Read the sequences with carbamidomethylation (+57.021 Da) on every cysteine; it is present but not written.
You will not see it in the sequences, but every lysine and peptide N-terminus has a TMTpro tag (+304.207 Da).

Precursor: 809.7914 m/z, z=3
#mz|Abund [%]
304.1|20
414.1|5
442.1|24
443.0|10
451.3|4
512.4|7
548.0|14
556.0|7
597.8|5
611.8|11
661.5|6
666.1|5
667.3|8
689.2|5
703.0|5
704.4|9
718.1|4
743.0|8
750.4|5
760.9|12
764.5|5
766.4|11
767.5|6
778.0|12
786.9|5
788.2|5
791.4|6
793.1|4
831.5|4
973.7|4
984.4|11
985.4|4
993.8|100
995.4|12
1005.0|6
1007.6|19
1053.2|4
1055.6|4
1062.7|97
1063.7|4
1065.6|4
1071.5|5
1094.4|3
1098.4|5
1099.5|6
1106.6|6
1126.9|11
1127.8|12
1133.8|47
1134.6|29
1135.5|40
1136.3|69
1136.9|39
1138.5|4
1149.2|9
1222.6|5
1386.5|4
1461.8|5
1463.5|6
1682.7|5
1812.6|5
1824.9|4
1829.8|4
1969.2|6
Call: HPQVQEAQVVGVKDER
Assignment confidence: 0.99
Runners-up: nothing close
Elemental formula: C93[13C]14H177N27[15N]4O32
Calculated mass: 2426.3527 Da
Precursor mass error: -0.1 ppm
Intensity explained: 47%
Bonds covered: 10 of 15
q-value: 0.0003
From protein: Medium-chain acyl-CoA ligase ACSF2, mitochondrial (Acsf2, Q8VCW8)
Location: 532-547
Taxon: Mus musculus
Order taken from the database: P2-V4, Q5-E6, G11-K13
Labelled peaks: 304.1 = y2 | 414.1 = a1 | 442.1 = b1 | 443.0 = b1 isotope | 512.4 = b6(2+) | 548.0 = b7(2+) | 611.8 = b8(2+) | 661.5 = b9(2+) | 667.3 = b3 or y9(2+) | 766.4 = b4 | 831.5 = y12(2+) | 984.4 = y15-H2O(2+) | 993.8 = y15(2+) | 995.4 = a6 | 1005.0 = b13(2+) | 1007.6 = y6 | 1062.7 = b14(2+) | 1094.4 = b7 | 1106.6 = y7 | 1126.9 = b15(2+) | 1222.6 = b8

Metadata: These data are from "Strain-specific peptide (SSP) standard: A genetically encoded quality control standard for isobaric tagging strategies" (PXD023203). The specimen is from Mus musculus. Sample conditions: material: liver; mixed channels: liver from 8 mouse strains (129S1/SvImJ, A/J, C57BL/6J, CAST/EiJ, NOD/ShiLtJ, NZO/HlLtJ, PWK/PhJ, WSB/EiJ). Digestion of the proteins employed trypsin. Mass spectrometer: Orbitrap Eclipse. Fragmentation method: CID. Fragment masses are of low resolution, good to about 0.5 m/z.